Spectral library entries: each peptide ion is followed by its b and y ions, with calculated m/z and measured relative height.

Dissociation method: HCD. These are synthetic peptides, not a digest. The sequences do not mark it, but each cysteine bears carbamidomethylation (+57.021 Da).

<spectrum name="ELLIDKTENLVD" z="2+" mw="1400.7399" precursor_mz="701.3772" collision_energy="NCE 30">
<m_z>134.045 233.113 243.134 356.218 469.302 528.782 584.329 585.324 813.472 818.425 933.452 942.514 1046.536 1056.557 1159.620 1169.641</m_z>
<ab>10 76 100 53 6 20 5 23 4 7 29 7 24 54 16 54</ab>
<ann>"y1+" "y2+" "b2+" "b3+" "b4+" "b9++" "b5+" "b10++" "b7+" "y7+" "y8+" "b8+" "y9+" "b9+" "y10+" "b10+"</ann>
</spectrum>

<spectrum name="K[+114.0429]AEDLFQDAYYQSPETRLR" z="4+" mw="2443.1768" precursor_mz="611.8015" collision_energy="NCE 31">
<m_z>175.119 273.180 314.182 386.227 409.706 429.743 443.225 473.735 493.773 531.249 545.352 558.252 575.304 656.836 671.336 692.354 749.868 813.897 818.404 858.479 887.431 1061.490 1132.527</m_z>
<ab>2 1 3 3 3 9 3 2 18 5 2 8 53 59 66 57 100 53 26 2 5 3 4</ab>
<ann>"y1+" "y4++" "b2+" "y6++" "b6++" "y7++" "b3+" "b7++" "y8++" "b8++" "y4+" "b4+" "y9++" "y10++" "b5+" "y11++" "y12++" "y13++" "b6+" "y7+" "y14++" "b8+" "b9+"</ann>
</spectrum>

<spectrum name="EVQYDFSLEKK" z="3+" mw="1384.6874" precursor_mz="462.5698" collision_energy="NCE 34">
<m_z>147.113 229.118 259.171 275.208 302.687 357.177 376.221 404.250 433.735 515.266 517.334 604.366 751.435 866.462 1029.525</m_z>
<ab>32 6 4 74 5 5 27 30 24 21 37 100 61 53 9</ab>
<ann>"y1+" "b2+" "y4++" "y2+" "y5++" "b3+" "y6++" "y3+" "y7++" "y8++" "y4+" "y5+" "y6+" "y7+" "y8+"</ann>
</spectrum>

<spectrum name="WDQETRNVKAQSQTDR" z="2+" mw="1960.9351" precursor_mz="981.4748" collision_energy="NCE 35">
<m_z>175.119 606.284 702.371 734.343 805.380 816.363 830.922 933.475 1032.543 1146.586 1157.570 1787.831</m_z>
<ab>58 4 29 4 12 4 100 12 4 8 4 12</ab>
<ann>"y1+" "y5+" "y12++" "y6+" "y7+" "b6+" "y14++" "y8+" "y9+" "y10+" "b9+" "b15+"</ann>
</spectrum>